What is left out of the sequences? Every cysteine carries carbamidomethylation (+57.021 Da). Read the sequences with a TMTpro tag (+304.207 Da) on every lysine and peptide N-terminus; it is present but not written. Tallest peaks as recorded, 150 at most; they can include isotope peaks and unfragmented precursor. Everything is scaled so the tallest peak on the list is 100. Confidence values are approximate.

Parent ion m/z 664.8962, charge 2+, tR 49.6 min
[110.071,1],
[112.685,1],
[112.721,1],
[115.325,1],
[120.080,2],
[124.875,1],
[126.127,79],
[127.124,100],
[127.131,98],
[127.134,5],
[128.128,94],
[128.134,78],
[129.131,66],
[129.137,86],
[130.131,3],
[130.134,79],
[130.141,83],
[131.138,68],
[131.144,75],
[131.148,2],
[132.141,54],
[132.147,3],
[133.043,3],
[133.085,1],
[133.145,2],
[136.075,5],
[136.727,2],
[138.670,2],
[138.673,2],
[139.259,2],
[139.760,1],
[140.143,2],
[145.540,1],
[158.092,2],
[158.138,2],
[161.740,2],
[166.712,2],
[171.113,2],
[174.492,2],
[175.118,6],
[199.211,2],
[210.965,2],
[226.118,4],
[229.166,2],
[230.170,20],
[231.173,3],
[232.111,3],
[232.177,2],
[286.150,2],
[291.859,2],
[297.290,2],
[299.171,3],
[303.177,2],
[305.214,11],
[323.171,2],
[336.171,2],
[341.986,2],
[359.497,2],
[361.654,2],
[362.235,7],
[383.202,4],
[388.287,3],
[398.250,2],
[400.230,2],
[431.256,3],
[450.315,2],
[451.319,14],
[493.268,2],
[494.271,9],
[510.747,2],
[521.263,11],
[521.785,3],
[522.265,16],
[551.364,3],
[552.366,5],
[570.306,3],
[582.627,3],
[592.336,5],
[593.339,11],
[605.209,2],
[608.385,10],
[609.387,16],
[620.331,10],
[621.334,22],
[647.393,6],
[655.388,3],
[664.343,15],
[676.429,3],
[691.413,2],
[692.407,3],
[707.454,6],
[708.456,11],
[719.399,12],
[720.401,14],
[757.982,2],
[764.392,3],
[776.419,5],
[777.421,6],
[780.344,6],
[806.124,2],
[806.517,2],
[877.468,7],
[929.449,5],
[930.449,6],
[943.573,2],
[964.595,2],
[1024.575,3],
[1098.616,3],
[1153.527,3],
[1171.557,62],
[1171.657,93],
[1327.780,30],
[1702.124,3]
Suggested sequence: GCVVGTK
Est. probability: 0.99
Modifications: only the fixed ones
Precursor mass error: -0.0 ppm
Share of listed intensity explained: 71%
Backbone bonds with an ion: 6 of 6
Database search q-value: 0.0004
Precursor neutral mass: 1327.778 Da
Identified fragments: reporter ion at 127.124, reporter ion at 127.131, reporter ion at 128.128, reporter ion at 129.137, reporter ion at 130.141, reporter ion at 130.134, reporter ion at 126.127, reporter ion at 128.134, reporter ion at 131.144, reporter ion at 131.138, reporter ion at 129.131, reporter ion at 132.141, b3 at 621.334, b2 at 522.265, y3 at 609.387, y1 at 451.319, b4 at 720.401, intact tag at 305.214, a3 at 593.339, y4 at 708.456, a2 at 494.271, b1 at 362.235, b5 at 777.421, y2 at 552.366, reporter ion at 127.134, reporter ion at 132.147, reporter ion at 130.131, Imm-C(cam) at 133.043, a4 at 692.407, reporter ion at 131.148, reporter ion at 133.145

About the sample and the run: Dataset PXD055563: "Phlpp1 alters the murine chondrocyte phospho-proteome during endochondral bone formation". Organism: Mus musculus. Sample conditions: material: chondrocytes; extract: total protein (unenriched); fraction: 11. Proteolytic enzyme: trypsin. Mass spectrometer: Orbitrap Fusion Lumos.